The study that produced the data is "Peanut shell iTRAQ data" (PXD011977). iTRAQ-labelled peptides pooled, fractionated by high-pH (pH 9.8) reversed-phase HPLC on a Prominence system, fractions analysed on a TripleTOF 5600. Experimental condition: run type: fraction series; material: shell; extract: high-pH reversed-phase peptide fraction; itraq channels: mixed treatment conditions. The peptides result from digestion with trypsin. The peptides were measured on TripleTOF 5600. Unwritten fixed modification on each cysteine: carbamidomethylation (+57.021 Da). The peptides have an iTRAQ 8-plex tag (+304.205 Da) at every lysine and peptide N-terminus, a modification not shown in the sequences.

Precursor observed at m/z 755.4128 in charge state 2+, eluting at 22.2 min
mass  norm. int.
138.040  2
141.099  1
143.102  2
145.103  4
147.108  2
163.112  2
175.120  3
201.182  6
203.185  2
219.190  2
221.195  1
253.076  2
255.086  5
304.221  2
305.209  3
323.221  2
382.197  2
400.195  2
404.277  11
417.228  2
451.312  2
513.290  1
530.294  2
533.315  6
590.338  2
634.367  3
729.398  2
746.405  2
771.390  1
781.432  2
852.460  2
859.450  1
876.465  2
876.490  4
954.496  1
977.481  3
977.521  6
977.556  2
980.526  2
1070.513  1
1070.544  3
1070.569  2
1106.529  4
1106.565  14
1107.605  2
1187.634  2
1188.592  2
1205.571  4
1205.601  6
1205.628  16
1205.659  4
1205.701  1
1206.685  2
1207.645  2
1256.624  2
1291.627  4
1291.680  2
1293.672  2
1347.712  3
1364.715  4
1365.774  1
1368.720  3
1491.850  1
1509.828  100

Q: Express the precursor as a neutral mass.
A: Subtract 1.00728 from the m/z and multiply the result by 2: 1508.811 Da.

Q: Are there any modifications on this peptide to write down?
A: Nope.

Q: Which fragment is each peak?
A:
| m/z | ion |
|---|---|
| 175.120 | y1 |
| 305.209 | intact tag |
| 400.195 | y3-NH3 |
| 404.277 | b1 |
| 417.228 | y3 |
| 530.294 | y4 |
| 533.315 | b2 |
| 634.367 | b3 |
| 729.398 | y6 |
| 746.405 | precursor-H2O²⁺ |
| 781.432 | b4 |
| 852.460 | b5 |
| 859.450 | y7-NH3 |
| 876.465 | y7 |
| 977.521 | y8 |
| 980.526 | b6 |
| 1106.565 | y9 |
| 1509.828 | precursor |

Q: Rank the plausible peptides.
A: VETFAQLQNR
Confidence in the match: 0.99
Also possible: nothing close

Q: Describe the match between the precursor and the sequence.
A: The theoretical m/z is 755.4200, which gives an error of -9.5 ppm.